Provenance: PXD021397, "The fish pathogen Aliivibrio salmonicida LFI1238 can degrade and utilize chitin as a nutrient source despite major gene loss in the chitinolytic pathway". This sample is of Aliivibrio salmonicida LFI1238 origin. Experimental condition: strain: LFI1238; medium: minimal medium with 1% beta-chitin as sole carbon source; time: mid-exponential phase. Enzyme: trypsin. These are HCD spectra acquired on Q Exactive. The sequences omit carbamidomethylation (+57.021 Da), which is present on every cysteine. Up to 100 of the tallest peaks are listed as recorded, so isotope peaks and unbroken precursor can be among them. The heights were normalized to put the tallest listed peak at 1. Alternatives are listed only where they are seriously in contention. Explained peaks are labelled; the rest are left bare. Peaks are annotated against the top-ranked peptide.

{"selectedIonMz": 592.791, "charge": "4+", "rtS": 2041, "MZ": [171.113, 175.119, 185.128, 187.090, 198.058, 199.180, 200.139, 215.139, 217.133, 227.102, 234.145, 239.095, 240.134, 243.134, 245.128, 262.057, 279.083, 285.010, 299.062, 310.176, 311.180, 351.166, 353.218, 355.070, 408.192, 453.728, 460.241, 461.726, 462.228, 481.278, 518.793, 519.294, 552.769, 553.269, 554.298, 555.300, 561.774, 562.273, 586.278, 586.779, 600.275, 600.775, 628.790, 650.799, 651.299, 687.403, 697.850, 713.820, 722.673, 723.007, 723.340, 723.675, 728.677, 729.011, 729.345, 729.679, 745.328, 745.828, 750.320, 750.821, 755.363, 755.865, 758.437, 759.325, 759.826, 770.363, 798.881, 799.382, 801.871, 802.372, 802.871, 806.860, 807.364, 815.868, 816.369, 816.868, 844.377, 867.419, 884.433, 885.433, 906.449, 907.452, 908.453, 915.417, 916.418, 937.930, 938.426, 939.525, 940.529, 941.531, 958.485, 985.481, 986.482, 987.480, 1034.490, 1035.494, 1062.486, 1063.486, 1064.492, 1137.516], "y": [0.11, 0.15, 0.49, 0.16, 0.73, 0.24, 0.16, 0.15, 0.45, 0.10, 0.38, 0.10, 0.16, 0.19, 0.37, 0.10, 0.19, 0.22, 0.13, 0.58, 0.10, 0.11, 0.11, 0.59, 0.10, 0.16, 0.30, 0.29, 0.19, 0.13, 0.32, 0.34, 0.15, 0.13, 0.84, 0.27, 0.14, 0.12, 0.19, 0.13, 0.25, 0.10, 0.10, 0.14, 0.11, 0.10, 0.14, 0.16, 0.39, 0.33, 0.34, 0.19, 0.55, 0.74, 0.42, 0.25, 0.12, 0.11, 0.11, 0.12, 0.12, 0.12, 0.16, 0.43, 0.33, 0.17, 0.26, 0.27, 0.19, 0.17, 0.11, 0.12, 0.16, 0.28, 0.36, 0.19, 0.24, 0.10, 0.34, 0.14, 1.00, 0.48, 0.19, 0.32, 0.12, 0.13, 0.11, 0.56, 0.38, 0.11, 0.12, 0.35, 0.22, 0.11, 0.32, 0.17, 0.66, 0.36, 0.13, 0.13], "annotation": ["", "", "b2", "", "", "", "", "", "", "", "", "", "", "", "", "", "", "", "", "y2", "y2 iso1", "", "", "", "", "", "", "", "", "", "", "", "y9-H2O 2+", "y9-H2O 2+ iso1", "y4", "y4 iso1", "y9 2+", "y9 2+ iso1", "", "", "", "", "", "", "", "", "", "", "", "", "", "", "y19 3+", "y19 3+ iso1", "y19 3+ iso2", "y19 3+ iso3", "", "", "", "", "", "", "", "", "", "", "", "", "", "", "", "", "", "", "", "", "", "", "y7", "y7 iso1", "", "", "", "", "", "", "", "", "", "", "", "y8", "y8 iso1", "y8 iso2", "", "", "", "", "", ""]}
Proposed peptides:
1) ALGSEIRDGEAFHTGCIPFYK (90%)
PTMs: only the fixed ones | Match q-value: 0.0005 | Protein match: Ribonucleoside-diphosphate reductase (nrdA, B6EN43) | Organism: Aliivibrio salmonicida | Neutral mass: 2367.135 Da | Order not shown by the fragments: A1-L2, G3-F12, G15-I17, P18-F19, Y20-K21